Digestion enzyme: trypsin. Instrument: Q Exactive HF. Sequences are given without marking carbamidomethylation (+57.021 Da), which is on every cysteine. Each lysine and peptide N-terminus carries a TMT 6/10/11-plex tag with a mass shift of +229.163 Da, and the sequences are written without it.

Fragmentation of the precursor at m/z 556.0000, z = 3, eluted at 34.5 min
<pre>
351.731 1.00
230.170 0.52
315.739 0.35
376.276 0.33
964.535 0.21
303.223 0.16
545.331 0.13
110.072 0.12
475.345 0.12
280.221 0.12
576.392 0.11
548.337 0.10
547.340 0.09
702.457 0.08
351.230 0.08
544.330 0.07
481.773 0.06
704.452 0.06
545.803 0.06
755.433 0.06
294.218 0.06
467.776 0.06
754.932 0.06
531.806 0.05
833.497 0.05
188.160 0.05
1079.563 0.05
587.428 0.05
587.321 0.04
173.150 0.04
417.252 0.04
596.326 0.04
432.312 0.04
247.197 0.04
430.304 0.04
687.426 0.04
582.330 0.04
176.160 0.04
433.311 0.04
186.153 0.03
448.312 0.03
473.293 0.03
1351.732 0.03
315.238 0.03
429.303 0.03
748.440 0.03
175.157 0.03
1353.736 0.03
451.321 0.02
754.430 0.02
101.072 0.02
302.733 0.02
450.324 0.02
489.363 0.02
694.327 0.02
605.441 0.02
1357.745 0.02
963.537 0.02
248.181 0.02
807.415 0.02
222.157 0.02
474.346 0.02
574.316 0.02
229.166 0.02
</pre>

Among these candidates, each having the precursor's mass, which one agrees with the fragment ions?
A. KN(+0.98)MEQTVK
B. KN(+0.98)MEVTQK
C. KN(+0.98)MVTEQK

Answer: A

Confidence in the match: 99%
Fragment matches:
ion	m/z
Q immonium	101.072
whole tag	230.170
b1++	294.218
b2++	351.731
y1+	376.276
b3++	417.252
y2+	475.345
b4++	481.773
b5++	545.803
y3+	576.392
b6-H2O++	587.321
b1+	587.428
b6++	596.326
y4-NH3+	687.426
b2+	702.457
y4+	704.452
b3+	833.497
y6+	964.535
y7+	1079.563